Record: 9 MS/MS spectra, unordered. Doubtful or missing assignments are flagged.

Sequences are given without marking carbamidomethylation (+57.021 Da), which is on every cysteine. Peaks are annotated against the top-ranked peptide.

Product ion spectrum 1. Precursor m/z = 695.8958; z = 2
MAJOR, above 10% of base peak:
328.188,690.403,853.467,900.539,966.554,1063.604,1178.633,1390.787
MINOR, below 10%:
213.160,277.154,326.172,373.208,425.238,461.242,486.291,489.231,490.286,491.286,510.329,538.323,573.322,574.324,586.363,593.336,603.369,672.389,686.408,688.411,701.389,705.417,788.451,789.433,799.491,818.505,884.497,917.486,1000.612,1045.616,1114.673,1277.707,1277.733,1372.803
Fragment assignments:
490.286,y3
603.369,y4
690.403,y5
853.467,y6
966.554,y7
1063.604,y8
1178.633,y9
1277.707,y10
213.160,b2
328.188,b3
425.238,b4
538.323,b5
701.389,b6
672.389,y5-H2O
510.329,a5
1390.787,prec
277.154,int LY
326.172,int DPL
461.242,int PLYS
489.231,int DPLY
574.324,int PLYSI
788.451,int PLYSIK(+86.04)
ID: LVDPLYSIK(+86.04)EK (high)
Neutral mass: 1389.777 Da

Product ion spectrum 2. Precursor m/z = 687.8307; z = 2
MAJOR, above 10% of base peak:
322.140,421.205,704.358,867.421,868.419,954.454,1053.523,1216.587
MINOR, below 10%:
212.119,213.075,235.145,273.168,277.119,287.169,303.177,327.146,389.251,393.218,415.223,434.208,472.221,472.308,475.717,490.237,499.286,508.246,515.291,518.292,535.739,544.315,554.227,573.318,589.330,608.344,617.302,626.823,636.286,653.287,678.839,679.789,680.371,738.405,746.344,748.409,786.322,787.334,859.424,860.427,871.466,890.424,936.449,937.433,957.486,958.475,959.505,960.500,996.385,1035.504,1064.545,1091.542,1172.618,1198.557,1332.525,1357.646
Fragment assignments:
389.251,y2
518.292,y3
589.330,y4
704.358,y5
867.421,y6
434.208,y6 2+
954.454,y7
1053.523,y8
1216.587,y9
322.140,b3
421.205,b4
508.246,b5
786.322,b7
936.449,y7-H2O
937.433,y7-NH3
1035.504,y8-H2O
653.287,b6-H2O
ID: SAYVSYDAEK(+86.04)R (high)
Neutral mass: 1373.647 Da

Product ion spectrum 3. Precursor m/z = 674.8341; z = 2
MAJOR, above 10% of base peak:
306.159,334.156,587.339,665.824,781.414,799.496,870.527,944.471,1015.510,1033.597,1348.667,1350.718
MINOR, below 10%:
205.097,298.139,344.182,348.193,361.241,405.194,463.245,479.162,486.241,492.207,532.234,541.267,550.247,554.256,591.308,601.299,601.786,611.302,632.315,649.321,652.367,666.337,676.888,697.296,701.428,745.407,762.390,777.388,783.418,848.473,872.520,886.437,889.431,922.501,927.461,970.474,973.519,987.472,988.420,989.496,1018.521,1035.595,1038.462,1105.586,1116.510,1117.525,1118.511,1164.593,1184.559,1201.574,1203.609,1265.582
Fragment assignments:
361.241,y2
652.367,y4
781.414,y5
944.471,y6
1015.510,y7
1201.574,y8
601.299,y8 2+
334.156,b2
405.194,b3
697.296,b5
988.420,b7
601.786,b8 2+
927.461,y6-NH3
550.247,b4-H2O
1184.559,b8-H2O
306.159,a2
665.824,prec-H2O 2+
492.207,int AYEQ
ID: FWAYEQYK(+86.04)K (low); else FWAYEQYKK(+86.04) (very low)
The peaks do not settle the modification site.
Neutral mass: 1347.654 Da

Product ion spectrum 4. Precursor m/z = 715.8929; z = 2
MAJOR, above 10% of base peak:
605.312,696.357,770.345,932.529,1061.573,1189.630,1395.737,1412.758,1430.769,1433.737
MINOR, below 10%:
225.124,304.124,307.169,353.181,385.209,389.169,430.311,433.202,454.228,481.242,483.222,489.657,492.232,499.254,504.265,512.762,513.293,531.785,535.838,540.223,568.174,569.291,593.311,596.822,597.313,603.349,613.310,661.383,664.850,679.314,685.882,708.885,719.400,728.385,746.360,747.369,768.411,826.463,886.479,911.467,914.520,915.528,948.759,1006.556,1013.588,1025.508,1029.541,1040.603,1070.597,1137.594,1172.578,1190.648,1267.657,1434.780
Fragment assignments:
504.265,y4
605.312,y5
932.529,y7
1061.573,y8
1189.630,y9
499.254,b4
826.463,b6
914.520,y7-H2O
225.124,b2-NH3
353.181,b3-NH3
481.242,b4-H2O
696.357,b5-NH3
1025.508,b8-NH3
512.762,b8-H2O 2+
1430.769,prec
ID: QLQEK(+86.04)LTDLEK (high)
Neutral mass: 1429.771 Da

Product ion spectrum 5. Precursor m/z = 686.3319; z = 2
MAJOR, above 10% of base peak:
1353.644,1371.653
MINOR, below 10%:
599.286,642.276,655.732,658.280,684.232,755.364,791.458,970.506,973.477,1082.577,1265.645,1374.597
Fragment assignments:
642.276,y5
755.364,y6
1082.577,y8
973.477,b7
599.286,b4-H2O
1371.653,prec
ID: ECLK(+86.04)LDQDHK (low)
Neutral mass: 1370.649 Da

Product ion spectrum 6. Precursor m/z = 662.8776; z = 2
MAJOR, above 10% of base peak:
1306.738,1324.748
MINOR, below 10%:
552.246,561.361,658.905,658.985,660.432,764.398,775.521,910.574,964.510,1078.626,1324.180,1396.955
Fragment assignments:
561.361,y4
660.432,y5
910.574,y7
552.246,b5
764.398,b7
964.510,b9
1078.626,y9-H2O
1324.748,prec
ID: EVGEHLVSIK(+86.04)K (low)
Neutral mass: 1323.741 Da

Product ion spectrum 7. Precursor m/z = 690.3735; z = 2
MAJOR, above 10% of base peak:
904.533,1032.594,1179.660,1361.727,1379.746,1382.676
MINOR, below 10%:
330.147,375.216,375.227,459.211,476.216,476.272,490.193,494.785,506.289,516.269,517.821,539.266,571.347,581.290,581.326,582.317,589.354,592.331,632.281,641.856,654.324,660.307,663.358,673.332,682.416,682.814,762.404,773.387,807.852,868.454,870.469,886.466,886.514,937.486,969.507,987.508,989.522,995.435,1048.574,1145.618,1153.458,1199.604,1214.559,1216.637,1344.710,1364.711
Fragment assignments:
375.227,y3
476.272,y4
589.354,y5
904.533,y7
1032.594,y8
1179.660,y9
476.216,b4
571.347,y5-H2O
886.514,y7-H2O
581.326,y9-H2O 2+
330.147,b3-H2O
773.387,b6-H2O
886.466,b7-H2O
987.508,b8-H2O
1379.746,prec
ID: EAFQK(+86.04)TLTDLK (high)
Neutral mass: 1378.732 Da

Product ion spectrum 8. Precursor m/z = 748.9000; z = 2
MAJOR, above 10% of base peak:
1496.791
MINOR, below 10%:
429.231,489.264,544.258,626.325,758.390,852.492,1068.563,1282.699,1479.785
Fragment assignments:
489.264,y4
626.325,y5
852.492,y7
1068.563,y9
1282.699,y10
429.231,b3
544.258,b4
758.390,b6
1496.791,prec
ID: DVK(+86.04)DTILHDNLK (low)
Neutral mass: 1495.785 Da

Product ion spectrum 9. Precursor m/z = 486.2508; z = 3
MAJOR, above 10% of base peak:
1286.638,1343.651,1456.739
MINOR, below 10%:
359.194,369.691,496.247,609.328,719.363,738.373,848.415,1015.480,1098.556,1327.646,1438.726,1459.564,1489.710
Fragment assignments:
359.194,y3
496.247,y4
609.328,y5
738.373,y6
369.691,y6 2+
1015.480,y8
1286.638,y10
1343.651,y11
719.363,b6
848.415,b7
1098.556,b9
1456.739,prec
ID: LGGK(+86.04)NYELHPDK (moderate)
Neutral mass: 1455.731 Da

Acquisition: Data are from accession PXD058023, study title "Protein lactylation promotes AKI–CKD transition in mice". Sample origin: Mus musculus. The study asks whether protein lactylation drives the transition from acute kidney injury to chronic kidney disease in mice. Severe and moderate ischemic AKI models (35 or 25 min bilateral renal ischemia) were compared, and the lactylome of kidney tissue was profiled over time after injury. Enzyme: trypsin. Instrument | timsTOF Pro. The software merged each recognised isotope cluster into one peak at charge 1.